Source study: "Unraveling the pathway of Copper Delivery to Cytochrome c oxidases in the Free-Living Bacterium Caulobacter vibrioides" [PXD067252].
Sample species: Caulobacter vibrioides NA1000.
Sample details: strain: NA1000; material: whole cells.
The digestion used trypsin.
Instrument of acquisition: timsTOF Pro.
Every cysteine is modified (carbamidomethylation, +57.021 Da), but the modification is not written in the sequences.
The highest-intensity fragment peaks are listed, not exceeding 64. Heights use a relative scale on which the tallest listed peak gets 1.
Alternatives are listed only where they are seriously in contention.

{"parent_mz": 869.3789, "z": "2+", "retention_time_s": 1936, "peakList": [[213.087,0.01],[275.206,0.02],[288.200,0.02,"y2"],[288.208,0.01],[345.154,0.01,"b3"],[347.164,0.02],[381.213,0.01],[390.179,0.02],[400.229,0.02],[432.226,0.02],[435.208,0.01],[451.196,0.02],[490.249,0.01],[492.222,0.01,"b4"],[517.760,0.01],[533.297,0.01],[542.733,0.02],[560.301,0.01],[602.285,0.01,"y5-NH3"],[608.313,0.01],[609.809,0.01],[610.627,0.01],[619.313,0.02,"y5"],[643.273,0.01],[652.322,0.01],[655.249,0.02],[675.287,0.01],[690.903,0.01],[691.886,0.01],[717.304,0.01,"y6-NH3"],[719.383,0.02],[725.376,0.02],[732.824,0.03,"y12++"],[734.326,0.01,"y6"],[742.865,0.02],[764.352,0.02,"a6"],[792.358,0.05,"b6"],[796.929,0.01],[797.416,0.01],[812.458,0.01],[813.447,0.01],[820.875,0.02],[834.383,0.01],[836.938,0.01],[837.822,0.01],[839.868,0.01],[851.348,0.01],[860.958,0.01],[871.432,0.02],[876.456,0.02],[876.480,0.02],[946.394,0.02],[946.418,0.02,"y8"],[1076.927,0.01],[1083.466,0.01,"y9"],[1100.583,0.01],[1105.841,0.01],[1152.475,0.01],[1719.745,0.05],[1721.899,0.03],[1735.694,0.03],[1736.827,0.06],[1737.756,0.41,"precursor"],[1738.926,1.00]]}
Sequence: CLAFYHPDDESDLR (confidence 90%)
Elemental formula: C75H108N20O26S
Calculated mass: 1736.7464 Da
Mass error: -1.8 ppm
Explained intensity: 26%
Backbone bonds with an ion: 8 of 13
From protein: 5-dehydro-2-deoxygluconokinase IolC (iolC, A0A0H3C6B4)
Position in protein: 468-481
Species: Caulobacter vibrioides
Residues the ladder does not order: C1-L2, P7-D8, E10-D12, L13-R14